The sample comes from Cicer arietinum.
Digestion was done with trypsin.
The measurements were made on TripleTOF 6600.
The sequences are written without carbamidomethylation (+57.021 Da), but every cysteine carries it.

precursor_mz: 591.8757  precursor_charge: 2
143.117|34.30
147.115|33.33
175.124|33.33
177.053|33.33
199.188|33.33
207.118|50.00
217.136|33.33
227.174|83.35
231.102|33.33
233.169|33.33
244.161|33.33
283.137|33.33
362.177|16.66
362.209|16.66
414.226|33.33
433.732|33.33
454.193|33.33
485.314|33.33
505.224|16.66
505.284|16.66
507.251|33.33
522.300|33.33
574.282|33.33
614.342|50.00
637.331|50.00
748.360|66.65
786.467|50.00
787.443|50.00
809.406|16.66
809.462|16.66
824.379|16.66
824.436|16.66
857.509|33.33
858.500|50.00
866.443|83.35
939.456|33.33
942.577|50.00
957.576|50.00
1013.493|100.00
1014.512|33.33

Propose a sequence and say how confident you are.
ILVASLTGALPK [secure, 99%]

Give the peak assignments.
147.12  y(1)
227.17  b(2)
244.16  y(2)
485.31  y(5)
786.47  y(8)
857.51  y(9)

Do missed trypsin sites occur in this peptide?
None.

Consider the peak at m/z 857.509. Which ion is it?
Peak m/z 857.509 -> y(9): the last 9 residues (ASLTGALPK), charge 1+.

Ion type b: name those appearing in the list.
b2.